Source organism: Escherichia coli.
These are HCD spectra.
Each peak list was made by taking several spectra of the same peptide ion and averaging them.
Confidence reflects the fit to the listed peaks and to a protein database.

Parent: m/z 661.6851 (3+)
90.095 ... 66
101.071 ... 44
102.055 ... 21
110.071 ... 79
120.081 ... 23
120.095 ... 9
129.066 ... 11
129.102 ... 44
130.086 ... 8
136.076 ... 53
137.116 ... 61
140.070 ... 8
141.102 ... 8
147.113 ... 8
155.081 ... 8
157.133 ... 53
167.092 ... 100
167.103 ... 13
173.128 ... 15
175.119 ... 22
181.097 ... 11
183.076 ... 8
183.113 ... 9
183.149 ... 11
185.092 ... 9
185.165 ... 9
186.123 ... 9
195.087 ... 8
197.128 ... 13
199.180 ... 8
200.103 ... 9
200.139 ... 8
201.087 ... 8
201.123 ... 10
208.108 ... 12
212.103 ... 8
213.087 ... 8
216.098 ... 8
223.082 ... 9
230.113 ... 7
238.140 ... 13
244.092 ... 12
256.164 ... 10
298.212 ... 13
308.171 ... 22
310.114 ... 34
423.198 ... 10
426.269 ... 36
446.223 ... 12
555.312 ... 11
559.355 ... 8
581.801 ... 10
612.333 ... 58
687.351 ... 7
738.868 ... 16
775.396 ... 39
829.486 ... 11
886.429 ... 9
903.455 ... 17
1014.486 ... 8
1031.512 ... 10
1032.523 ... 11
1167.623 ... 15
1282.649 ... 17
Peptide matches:
1) IAIIH[+57.0215]DK[+57.0215]QQYGEGLAR[+57.0215] [35%]
2) IAIIH[+57.0215]DKQQYGE[+57.0215]GLAR[+57.0215] [5%]
3) IAIIH[+57.0215]D[+57.0215]KQQYGEGLAR[+57.0215] [5%]
4) IAIIHDK[+57.0215]QQYGE[+57.0215]GLAR[+57.0215] [5%]
Fragment annotation for the first candidate: immonium Q = 101.07, immonium E = 102.06, immonium H = 110.07, immonium Y = 136.08, a(2) = 157.13, b(3) = 298.21, b(13)-H2O^2 = 775.40